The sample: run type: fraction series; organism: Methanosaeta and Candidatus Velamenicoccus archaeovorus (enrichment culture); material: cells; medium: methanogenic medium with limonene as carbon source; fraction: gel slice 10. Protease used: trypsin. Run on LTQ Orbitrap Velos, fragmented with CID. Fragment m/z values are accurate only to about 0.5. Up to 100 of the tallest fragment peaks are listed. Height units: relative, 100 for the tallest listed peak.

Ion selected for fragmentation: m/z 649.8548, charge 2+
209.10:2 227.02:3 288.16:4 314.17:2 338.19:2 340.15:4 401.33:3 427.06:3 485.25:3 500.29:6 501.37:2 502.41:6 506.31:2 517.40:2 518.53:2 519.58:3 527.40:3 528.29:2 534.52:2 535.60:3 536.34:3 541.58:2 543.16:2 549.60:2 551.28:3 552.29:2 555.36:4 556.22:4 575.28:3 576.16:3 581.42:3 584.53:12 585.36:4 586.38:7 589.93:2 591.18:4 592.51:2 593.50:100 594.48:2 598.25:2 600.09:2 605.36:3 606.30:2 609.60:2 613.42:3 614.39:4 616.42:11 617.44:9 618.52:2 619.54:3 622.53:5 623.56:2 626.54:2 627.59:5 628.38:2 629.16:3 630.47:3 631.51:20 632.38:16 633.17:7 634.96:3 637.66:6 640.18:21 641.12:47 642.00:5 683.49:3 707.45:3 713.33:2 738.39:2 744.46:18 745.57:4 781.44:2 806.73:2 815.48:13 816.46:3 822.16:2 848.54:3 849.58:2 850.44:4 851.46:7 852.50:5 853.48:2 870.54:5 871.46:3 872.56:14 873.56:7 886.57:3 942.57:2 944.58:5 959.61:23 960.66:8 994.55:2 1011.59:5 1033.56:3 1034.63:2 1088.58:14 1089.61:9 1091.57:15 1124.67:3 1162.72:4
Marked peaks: 593.50 y_11(2+), 641.12 prec-H2O(2+), 959.61 y_9, 744.46 y_6, 1088.58 y_10, 872.56 y_8, 815.48 y_7, 584.53 y_11-H2O(2+), 616.42 y_5, 1089.61 y_10 isotope, 960.66 y_9 isotope, 873.56 y_8 isotope, 502.41 y_4, 1011.59 b_10, 745.57 y_6 isotope, 555.36 b_6, 340.15 b_3, 288.16 y_2, 1124.67 b_11, 816.46 y_7 isotope, 401.33 y_3, 683.49 b_7, 942.57 y_9-NH3, 994.55 b_10-NH3
Suggested sequence: LPESGAQNTIIR (very high)
PTMs: none
Monoisotopic mass: 1297.6990 Da
Explained intensity: 51%
Bond coverage: 11 of 11
Observed mass: 1297.695 Da
Order taken from the database: none